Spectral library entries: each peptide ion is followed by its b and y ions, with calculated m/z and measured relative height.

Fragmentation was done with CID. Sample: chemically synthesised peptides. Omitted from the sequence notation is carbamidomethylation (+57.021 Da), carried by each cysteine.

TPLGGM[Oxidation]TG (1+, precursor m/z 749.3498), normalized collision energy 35
312.192 191 b3+
324.122 42 y3+
369.213 149 b4+
381.144 106 y4+
426.235 298 b5+
438.165 276 y5+
551.249 744 y6+
573.270 723 b6+
648.302 531 y7+
674.318 999 b7+

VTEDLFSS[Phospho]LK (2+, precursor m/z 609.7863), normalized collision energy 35
201.123 110 b2+
260.197 30 y2+
330.166 30 b3+
331.151 50 y5++
387.694 10 y6++
427.195 80 y3+
445.193 90 b4+
509.728 80 y8++
514.227 170 y4+
558.277 130 b5+
560.252 999 y9++
661.296 140 y5+
705.345 100 b6+
774.380 80 y6+
792.377 60 b7+
889.407 80 y7+
959.376 20 b8+
1018.449 180 y8+
1072.460 30 b9+
1119.497 50 y9+

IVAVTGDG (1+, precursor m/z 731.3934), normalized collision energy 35
213.160 60 b2+
248.088 20 y3+
284.197 270 b3+
349.135 250 y4+
383.265 400 b4+
448.204 390 y5+
484.313 350 b5+
519.241 460 y6+
541.334 330 b6+
618.309 20 y7+
656.361 999 b7+

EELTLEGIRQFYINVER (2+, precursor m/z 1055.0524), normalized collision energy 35
304.162 10 y2+
372.177 40 b3+
403.230 40 y3+
473.224 30 b4+
517.273 80 y4+
521.282 20 b9++
534.777 30 y8++
585.312 50 b10++
586.308 20 b5+
612.828 70 y9++
630.357 90 y5+
658.846 40 b11++
669.370 50 y10++
697.881 999 y11++
715.351 30 b6+
740.378 30 b12++
762.402 80 y12++
772.372 50 b7+
793.420 200 y6+
796.920 40 b13++
818.944 60 y13++
853.941 50 b14++
869.468 60 y14++
885.456 50 b8+
903.475 60 b15++
926.010 989 y15++
940.489 180 y7+
967.997 30 b16++
990.531 689 y16++
1041.557 50 b9+
1068.547 230 y8+
1169.616 60 b10+
1224.648 30 y9+
1316.684 120 b11+
1337.732 20 y10+
1394.754 50 y11+
1479.748 70 b12+
1592.832 110 b13+
1706.875 80 b14+
1805.943 90 b15+
1934.986 310 b16+

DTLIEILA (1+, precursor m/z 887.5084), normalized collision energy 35
443.250 20 b4+
445.266 10 y4+
572.293 110 b5+
685.377 569 b6+
798.461 999 b7+

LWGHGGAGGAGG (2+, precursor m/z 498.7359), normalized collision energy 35
204.098 50 y3+
261.119 60 y4+
300.171 330 b2+
318.141 100 y5+
340.169 30 b7++
357.192 40 b3+
368.680 20 b8++
389.178 80 y6+
397.191 80 b9++
432.709 999 b10++
442.194 350 y11++
446.199 80 y7+
461.220 719 b11++
551.273 60 b5+
608.294 80 b6+
640.280 60 y9+
679.331 410 b7+
697.301 909 y10+
736.353 190 b8+
793.374 210 b9+
864.411 460 b10+
883.381 50 y11+

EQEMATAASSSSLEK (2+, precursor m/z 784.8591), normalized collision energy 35
258.108 40 b2+
276.155 30 y2+
369.187 230 y7++
387.151 30 b3+
389.239 50 y3+
476.271 190 y4+
518.192 30 b4+
526.267 30 y11++
563.304 190 y5+
589.229 150 b5+
591.787 20 y12++
650.336 370 y6+
656.308 140 y13++
690.276 100 b6+
720.338 110 y14++
737.368 969 y7+
761.313 300 b7+
808.405 979 y8+
832.351 160 b8+
879.442 749 y9+
919.383 90 b9+
980.490 999 y10+
1006.415 30 b10+
1051.527 539 y11+
1093.447 30 b11+
1182.567 190 y12+
1293.563 30 b13+
1311.610 160 y13+
1422.605 70 b14+

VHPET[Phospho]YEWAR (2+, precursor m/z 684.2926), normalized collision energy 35
237.135 490 b2+
246.156 20 y2+
432.235 80 y3+
453.181 10 y6++
463.230 20 b4+
468.679 10 b7++
517.703 60 y7++
561.278 40 y4+
561.718 10 b8++
566.229 190 y8++
597.237 10 b9++
634.758 689 y9++
644.244 30 b5+
724.341 90 y5+
807.307 30 b6+
905.355 10 y6+
936.350 40 b7+
1034.398 130 y7+
1131.451 999 y8+
1193.466 10 b9+